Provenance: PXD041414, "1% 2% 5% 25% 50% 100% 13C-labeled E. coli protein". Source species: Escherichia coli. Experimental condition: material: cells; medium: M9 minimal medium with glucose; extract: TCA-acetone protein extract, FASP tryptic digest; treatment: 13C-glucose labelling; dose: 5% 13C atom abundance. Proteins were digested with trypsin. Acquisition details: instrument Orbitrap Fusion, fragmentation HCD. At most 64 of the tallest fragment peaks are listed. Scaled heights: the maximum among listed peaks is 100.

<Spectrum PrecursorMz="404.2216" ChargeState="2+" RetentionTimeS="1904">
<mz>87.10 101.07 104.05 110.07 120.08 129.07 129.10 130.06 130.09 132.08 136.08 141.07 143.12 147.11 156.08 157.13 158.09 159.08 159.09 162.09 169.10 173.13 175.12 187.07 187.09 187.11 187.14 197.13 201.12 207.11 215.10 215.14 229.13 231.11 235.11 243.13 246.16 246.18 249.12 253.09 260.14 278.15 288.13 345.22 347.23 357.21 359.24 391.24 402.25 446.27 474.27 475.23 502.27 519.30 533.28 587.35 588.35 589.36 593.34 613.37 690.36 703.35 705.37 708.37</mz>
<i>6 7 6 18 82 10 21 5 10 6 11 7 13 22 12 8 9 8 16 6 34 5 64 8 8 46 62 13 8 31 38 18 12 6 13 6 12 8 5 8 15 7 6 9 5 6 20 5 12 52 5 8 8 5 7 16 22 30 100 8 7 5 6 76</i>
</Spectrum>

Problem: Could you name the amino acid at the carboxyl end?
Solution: Arginine [R].

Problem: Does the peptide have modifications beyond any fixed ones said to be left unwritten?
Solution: No, there is none to report.

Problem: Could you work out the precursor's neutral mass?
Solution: By the relation M = (m/z − 1.00728) × 2, M is 806.429 Da.

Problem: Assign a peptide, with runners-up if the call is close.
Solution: VDFSLAR
Conf.: 99%

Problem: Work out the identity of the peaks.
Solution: 175.12 y1, 246.16 y2, 359.24 y3, 446.27 y4, 593.34 y5, 708.37 y6, 215.10 b2, 158.09 y1-NH3, 229.13 y2-NH3, 690.36 y6-H2O, 187.11 a2, 173.13 int SL-CO, 201.12 int SL, 207.11 int FS-CO, 235.11 int FS, 120.08 imm F

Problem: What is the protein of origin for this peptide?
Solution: AMP nucleosidase (amn, P0AE13), residues 179 to 185.